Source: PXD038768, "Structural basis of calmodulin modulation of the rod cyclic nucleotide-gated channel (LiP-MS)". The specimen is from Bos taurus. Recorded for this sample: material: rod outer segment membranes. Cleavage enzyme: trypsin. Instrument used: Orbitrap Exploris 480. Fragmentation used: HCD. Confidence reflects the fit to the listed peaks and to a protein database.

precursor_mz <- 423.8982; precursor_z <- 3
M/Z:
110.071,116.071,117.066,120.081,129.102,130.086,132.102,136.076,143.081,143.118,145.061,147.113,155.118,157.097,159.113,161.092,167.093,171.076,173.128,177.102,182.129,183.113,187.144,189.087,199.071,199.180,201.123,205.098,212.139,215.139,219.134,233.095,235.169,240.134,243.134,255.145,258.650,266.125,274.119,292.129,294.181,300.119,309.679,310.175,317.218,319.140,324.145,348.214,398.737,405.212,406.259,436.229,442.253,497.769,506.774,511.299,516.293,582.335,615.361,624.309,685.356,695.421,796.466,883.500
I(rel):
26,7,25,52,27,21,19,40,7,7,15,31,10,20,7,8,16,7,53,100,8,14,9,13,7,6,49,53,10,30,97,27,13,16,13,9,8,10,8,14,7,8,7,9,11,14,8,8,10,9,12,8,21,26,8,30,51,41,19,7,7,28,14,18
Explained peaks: 147.113: y(1), 317.218: y(3), 159.113: y(3)(2+), 511.299: y(4), 582.335: y(5), 695.421: y(6), 348.214: y(6)(2+), 796.466: y(7), 398.737: y(7)(2+), 883.500: y(8), 442.253: y(8)(2+), 506.774: y(9)(2+), 145.061: b(2), 129.102: y(1)-H2O, 130.086: y(1)-NH3, 497.769: y(9)-H2O(2+), 240.134: b(3)-H2O, 117.066: a(2), 436.229: int(LAH[Carbamidomethyl]G), 110.071: immonium H
Likeliest peptide: GSLESTLAH[Carbamidomethyl]GLK
P(correct): 0.75
Competing matches: none of these (confidence 0.25)